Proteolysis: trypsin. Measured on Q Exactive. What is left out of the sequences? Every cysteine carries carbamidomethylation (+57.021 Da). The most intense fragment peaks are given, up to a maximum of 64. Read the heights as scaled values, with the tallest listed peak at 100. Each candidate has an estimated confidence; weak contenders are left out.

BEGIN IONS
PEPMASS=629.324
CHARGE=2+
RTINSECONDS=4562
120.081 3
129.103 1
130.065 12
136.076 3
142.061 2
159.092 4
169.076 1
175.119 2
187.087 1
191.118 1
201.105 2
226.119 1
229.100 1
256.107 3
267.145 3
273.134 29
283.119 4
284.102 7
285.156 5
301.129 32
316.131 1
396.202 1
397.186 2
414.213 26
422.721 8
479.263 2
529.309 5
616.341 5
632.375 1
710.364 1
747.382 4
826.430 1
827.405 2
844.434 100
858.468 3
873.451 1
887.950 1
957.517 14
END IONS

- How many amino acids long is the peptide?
  The peptide is 11 residues long.

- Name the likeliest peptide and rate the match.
  1) NWLPMSPVTGR - very high, 99%

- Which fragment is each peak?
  [(159.09, "imm. W"), (175.12, "y1"), (201.11, "int. PM-CO"), (229.10, "int. PM"), (273.13, "a2"), (283.12, "b2-H2O"), (284.10, "b2-NH3"), (301.13, "b2"), (316.13, "int. PMS"), (396.20, "b3-H2O"), (397.19, "b3-NH3"), (414.21, "b3"), (422.72, "y8²⁺"), (479.26, "y9²⁺"), (529.31, "y5"), (616.34, "y6"), (747.38, "y7"), (826.43, "y8-H2O"), (827.41, "y8-NH3"), (844.43, "y8"), (957.52, "y9")]

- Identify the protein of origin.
  Heme biosynthesis protein HemY (EHO51_14655, A0A3G8M7J1, Methylocystis rosea), residues 406 to 416.

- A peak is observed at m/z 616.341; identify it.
  Ion y6 is the peak at m/z 616.341: the last 6 residues (SPVTGR), charge 1+.